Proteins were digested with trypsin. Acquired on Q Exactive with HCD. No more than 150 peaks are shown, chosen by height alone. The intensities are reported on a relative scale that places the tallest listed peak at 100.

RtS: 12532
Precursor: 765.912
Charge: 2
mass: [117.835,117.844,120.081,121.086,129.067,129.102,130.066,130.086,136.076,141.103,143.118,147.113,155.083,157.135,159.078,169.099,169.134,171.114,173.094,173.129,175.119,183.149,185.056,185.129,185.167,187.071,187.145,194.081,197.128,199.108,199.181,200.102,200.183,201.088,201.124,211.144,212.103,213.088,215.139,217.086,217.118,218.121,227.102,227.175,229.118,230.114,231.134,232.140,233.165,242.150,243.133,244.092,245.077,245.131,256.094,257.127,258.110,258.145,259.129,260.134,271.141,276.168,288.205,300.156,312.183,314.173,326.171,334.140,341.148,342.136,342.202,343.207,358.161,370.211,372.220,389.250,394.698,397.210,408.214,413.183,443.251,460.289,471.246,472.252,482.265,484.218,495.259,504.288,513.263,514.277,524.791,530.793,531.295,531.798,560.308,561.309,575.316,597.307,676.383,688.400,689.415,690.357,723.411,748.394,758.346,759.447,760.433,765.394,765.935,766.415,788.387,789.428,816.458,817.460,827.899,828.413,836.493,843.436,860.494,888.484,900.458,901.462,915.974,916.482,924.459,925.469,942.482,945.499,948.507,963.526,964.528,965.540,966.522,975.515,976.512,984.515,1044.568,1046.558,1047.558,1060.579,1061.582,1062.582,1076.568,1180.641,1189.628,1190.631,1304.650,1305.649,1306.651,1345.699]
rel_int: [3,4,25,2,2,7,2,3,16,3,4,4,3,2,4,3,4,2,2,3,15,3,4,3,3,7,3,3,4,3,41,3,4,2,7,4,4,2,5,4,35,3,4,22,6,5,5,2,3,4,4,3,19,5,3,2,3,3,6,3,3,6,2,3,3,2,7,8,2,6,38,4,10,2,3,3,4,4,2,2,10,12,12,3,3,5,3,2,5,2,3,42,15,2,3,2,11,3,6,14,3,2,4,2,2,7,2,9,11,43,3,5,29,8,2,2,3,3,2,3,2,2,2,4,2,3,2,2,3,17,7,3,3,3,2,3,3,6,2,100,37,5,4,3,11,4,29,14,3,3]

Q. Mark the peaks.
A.
  175.119 y1 +R
  276.168 y2 +T
  389.250 y3 +L
  460.289 y4 +A
  575.316 y5 +D
  688.400 y6 +L
  816.458 y8 +GA
  963.526 y9 +F
  482.265 y9^2
  1060.579 y10 +P
  530.793 y10^2
  1189.628 y11 +E
  1304.650 y12 +D
  227.175 b2 +LL
  342.202 b3 +D
  471.246 b4 +E
  199.181 a2
  443.251 a4
  129.067 internal GA
  157.135 internal AL-CO
  159.078 internal DA-CO
  185.129 internal AL
  187.071 internal DA
  187.145 internal LT-CO
  197.128 internal LT-H2O
  199.108 internal EP-CO
  201.124 internal LD-CO
  215.139 internal LT
  217.086 internal DE-CO
  227.102 internal EP
  229.118 internal LD
  242.150 internal GAL
  245.077 internal DE
  245.131 internal PF
  300.156 internal ALD
  342.136 internal DEP
  358.161 internal LDE
  120.081 imm(F)
  121.086 imm(F) iso1
  200.183 a2 iso1
  343.207 b3 iso1
  472.252 b4 iso1
  531.295 y10^2 iso1
  531.798 y10^2 iso2
  689.415 y6 iso1
  817.460 y8 iso1
  964.528 y9 iso1
  965.540 y9 iso2
  1061.582 y10 iso1
  1062.582 y10 iso2
  1190.631 y11 iso1
  1305.649 y12 iso1
  1306.651 y12 iso2

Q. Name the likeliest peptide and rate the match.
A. LLDEPFGALDALTR [99%]

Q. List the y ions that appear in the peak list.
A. y1, y2, y3, y4, y5, y6, y8, y9, y10, y11 and y12.

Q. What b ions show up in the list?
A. b2, b3 and b4.

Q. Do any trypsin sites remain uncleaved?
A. Zero.

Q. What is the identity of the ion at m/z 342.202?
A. You are looking at b3 at m/z 342.202, which corresponds to the first 3 residues (LLD), charge 1+.